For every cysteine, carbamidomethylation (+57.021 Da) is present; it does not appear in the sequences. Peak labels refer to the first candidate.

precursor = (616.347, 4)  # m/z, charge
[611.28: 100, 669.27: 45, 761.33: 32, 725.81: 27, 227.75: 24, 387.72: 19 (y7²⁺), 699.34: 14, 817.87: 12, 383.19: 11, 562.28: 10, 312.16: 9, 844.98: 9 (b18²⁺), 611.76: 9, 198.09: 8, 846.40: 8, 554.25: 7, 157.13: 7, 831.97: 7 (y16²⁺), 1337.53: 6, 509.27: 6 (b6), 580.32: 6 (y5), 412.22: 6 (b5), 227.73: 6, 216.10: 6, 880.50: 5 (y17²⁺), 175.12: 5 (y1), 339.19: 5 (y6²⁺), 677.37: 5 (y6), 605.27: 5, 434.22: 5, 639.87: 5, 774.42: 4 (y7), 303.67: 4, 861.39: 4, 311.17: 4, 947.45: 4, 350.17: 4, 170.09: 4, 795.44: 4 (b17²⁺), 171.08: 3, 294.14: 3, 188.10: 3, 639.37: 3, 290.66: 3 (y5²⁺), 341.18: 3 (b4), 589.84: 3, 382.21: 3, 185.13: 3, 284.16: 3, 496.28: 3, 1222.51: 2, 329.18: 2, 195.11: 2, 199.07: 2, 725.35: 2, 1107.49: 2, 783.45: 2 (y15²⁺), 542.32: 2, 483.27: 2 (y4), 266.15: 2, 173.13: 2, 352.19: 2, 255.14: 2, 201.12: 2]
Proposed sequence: APTAAPPPPPPSRPGVVVPPPPPNR - very high, 99%
Modifications: none | Cleavages seen: 12 of 24 | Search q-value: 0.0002 | Stretches of unproven order: A1-A4, P11-V17, P22-N24

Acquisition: Proteins were cut into peptides with trypsin. Which fragmentation method? HCD.